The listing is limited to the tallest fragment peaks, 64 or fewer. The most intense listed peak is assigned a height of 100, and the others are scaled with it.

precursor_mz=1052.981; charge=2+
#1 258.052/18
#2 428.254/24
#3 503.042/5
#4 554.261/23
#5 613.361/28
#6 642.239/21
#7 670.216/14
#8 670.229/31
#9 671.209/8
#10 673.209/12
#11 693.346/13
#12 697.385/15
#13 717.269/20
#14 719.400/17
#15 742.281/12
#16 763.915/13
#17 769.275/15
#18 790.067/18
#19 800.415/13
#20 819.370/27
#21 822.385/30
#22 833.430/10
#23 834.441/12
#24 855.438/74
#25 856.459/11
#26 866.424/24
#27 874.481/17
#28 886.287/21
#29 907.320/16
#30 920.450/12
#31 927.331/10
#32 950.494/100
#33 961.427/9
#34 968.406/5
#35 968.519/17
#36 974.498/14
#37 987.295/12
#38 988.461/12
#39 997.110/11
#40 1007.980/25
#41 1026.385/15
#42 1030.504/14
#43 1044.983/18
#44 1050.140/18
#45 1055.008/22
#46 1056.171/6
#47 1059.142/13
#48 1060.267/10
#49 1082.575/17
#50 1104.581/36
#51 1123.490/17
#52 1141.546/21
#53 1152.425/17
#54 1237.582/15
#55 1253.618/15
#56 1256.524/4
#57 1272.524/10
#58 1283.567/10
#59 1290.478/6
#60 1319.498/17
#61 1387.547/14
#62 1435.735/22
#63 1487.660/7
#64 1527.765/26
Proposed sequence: C(cam)NEEHPAYLASDEITTVR (0.60)
Observed mass: 2103.947 Da
Assigned peaks: 1104.581 = y10; 1435.735 = y13; 258.052 = b2-NH3; 1387.547 = b12; 670.216 = b5; 833.430 = y7; 1272.524 = b11

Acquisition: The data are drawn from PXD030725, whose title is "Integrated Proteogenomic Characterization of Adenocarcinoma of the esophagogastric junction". The sample under study is from Homo sapiens. Sample details: material: esophagogastric junction tissue. Digestion protease: trypsin. These spectra were measured on autoflex.